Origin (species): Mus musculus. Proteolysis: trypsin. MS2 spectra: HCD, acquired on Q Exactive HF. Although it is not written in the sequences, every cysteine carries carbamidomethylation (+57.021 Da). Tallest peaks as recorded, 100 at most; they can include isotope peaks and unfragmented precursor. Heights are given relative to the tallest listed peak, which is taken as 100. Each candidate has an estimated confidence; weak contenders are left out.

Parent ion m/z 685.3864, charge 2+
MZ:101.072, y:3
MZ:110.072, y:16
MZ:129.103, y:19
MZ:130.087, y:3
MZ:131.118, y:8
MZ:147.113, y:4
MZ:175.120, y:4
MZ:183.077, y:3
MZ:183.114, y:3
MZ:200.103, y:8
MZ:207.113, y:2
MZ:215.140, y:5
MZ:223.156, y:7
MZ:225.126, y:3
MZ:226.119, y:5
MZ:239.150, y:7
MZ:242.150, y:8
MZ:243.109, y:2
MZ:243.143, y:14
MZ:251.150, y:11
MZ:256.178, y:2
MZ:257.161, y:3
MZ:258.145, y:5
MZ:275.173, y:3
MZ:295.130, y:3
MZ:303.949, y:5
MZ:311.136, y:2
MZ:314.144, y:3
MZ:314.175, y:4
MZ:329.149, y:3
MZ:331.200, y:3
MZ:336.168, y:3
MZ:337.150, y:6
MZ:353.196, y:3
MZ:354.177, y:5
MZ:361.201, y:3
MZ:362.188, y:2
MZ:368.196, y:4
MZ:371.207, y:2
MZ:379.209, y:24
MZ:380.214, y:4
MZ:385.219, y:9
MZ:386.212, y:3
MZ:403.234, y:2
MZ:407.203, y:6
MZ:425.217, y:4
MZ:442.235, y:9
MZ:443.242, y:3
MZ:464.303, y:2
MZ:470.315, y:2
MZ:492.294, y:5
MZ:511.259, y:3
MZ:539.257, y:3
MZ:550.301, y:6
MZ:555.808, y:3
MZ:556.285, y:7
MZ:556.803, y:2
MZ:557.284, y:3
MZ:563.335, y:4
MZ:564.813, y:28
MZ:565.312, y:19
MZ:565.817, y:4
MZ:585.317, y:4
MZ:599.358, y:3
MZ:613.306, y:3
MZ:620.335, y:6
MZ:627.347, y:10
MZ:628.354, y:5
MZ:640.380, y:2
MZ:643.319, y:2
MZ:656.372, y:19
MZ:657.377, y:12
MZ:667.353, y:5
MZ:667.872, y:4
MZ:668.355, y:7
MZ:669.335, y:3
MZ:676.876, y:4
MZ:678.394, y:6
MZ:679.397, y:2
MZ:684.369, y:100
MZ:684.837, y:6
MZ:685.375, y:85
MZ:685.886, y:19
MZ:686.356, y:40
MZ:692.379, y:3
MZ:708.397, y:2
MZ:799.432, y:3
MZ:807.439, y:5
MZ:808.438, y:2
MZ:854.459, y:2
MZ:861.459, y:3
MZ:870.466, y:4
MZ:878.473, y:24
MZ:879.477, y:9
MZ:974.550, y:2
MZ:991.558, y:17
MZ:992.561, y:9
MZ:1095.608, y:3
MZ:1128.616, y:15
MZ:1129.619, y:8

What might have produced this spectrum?
LQHLAEKFQQK
Confidence: probable

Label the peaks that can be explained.
564.813 -> y9^2+ | 379.209 -> b3 | 878.473 -> y7 | 129.103 -> y1-H2O | 565.312 -> y9^2+ M+1 | 991.558 -> y8 | 110.072 -> imm H | 1128.616 -> y9 | 251.150 -> internal-HL | 385.219 -> y3-H2O | 879.477 -> y7 M+1 | 992.561 -> y8 M+1 | 1129.619 -> y9 M+1 | 242.150 -> b2 | 223.156 -> internal-HL-CO | 678.394 -> y5 | 620.335 -> y10-NH3^2+ | 550.301 -> y4 | 807.439 -> y6 | 492.294 -> b4 | 258.145 -> y2-NH3 | 147.113 -> y1 | 565.817 -> y9^2+ M+2 | 676.876 -> p-NH3^2+ | 314.175 -> internal-LAE | 563.335 -> b5 | 380.214 -> b3 M+1 | 386.212 -> y3-NH3 | 361.201 -> b3-H2O | 225.126 -> b2-NH3 | 130.087 -> y1-NH3 | 692.379 -> b6 | 1095.608 -> b9 | 101.072 -> imm Q | 257.161 -> y2-H2O | 555.808 -> y9-H2O^2+ | 861.459 -> y7-NH3 | 275.173 -> y2 | 464.303 -> a4 | 808.438 -> y6 M+1 | 974.550 -> y8-NH3 | 403.234 -> y3 | 679.397 -> y5 M+1 | 362.188 -> b3-NH3